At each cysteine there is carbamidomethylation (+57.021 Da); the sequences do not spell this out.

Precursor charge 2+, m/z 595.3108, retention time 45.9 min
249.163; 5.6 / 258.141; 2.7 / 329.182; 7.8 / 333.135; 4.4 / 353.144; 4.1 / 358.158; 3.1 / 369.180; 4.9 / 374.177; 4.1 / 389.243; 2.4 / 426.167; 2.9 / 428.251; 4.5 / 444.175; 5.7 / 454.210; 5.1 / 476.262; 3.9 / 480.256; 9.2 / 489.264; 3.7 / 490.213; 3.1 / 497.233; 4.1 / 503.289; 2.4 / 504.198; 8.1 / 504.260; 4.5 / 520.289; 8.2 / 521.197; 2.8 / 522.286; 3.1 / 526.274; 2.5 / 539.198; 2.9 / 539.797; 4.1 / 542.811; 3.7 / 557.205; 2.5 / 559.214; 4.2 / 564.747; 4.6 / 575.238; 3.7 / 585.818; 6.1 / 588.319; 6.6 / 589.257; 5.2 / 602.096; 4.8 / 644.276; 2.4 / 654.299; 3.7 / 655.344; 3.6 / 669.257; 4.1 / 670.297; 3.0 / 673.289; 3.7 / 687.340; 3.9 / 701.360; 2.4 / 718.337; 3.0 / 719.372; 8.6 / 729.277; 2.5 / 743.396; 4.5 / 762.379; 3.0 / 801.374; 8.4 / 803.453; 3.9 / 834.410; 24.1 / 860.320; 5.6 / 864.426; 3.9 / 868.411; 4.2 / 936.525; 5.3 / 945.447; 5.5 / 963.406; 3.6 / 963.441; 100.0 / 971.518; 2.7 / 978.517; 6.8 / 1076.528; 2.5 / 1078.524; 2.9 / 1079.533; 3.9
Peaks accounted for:
389.243,y3 +LEK
520.289,y4 +M
719.372,y6 +AQ
834.410,y7 +D
963.441,y8 +E
1076.528,y9 +I
801.374,b7
258.141,y2-H2O
701.360,y6-H2O
945.447,y8-H2O
358.158,IED internal
444.175,EDAQ internal
Top hit: LIEDAQMLEK (confidence 0.99)
Elemental formula: C51H88N12O18S; Calculated mass: 1188.6060 Da; Precursor mass error: +0.9 ppm; Cleavages seen: 6 of 9; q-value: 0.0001; Protein: 3-methyl-2-oxobutanoate hydroxymethyltransferase (panB, A5FAQ5); Position in protein: 172-181; Measured neutral mass: 1188.607 Da; Order not shown by the fragments: A5-Q6, L8-K10

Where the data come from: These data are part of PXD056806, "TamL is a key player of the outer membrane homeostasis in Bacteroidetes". Species: Flavobacterium johnsoniae. Sample conditions: medium: CYE medium. The peptides come from proteins digested with trypsin. Recorded on timsTOF Pro.